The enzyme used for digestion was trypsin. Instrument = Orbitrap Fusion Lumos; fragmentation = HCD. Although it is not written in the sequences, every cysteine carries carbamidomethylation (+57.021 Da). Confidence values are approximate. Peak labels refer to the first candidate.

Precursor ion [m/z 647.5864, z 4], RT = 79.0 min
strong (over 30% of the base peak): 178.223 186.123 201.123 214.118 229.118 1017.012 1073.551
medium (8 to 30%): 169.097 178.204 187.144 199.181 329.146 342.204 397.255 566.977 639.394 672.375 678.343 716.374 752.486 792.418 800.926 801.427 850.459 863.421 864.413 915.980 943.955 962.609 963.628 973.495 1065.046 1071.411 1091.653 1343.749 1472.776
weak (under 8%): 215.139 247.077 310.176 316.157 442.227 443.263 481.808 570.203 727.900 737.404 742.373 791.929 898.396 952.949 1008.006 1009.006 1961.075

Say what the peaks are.
  186.123 a2
  201.123 LS internal
  214.118 b2
  229.118 DL internal
  247.077 DM internal
  329.146 b3
  342.204 DLL internal
  397.255 y3
  442.227 b4
  481.808 y7++
  639.394 y4
  672.375 y10++
  678.343 y16+++
  727.900 y11-H2O++
  752.486 y5
  791.929 y12-H2O++
  792.418 y12-NH3++
  800.926 y12++
  801.427 y12++ isotope
  850.459 y13++
  915.980 y14++
  962.609 y7
  973.495 y15++
  1008.006 y16-H2O++
  1017.012 y16++
  1065.046 y17-NH3++
  1073.551 y17++
  1091.653 y8
  1343.749 y10
  1472.776 y11

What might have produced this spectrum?
NVDLLSDMVQEHDEPILK(gg)HLK [99%]

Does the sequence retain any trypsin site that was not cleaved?
It has none.

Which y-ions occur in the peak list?
y3, y4, y5, y7, y8, y10, y11, y12, y13, y14, y15, y16 and y17.